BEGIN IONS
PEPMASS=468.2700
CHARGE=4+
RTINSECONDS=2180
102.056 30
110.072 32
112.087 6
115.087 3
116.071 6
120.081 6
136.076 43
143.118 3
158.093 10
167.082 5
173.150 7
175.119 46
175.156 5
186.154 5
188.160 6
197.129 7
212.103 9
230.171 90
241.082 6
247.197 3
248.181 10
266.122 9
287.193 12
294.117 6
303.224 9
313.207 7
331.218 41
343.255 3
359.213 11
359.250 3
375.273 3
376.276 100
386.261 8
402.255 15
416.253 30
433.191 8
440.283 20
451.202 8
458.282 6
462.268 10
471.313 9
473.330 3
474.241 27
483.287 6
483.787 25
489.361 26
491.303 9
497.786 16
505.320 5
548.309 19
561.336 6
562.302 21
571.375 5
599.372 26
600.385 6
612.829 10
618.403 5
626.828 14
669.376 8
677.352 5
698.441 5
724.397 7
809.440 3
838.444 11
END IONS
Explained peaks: 376.276 y1; 489.361 y2; 618.403 y3; 359.213 b1; 474.241 b2; 416.253 b3++; 497.786 b4++; 562.302 b5++; 626.828 b6++; 359.250 y1-NH3; 331.218 a1; 102.056 imm. E; 136.076 imm. Y; 230.171 whole tag
Best hit: [TMT6plex]-EDK[TMT6plex]YEEEIK[TMT6plex] (90%)
Modifications: a TMT 6/10/11-plex tag on the N-terminus, a TMT 6/10/11-plex tag on K3 and a TMT 6/10/11-plex tag on K9; Molecular formula: C75[13C]12H139N14[15N]3O27; Theoretical neutral mass: 1869.0340 Da; Observed mass: 1869.051 Da

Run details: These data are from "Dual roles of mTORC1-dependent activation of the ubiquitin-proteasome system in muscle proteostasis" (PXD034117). Organism of origin: Mus musculus. Experimental condition: material: skeletal muscle. The proteins underwent trypsin digestion. The instrument was Q Exactive HF.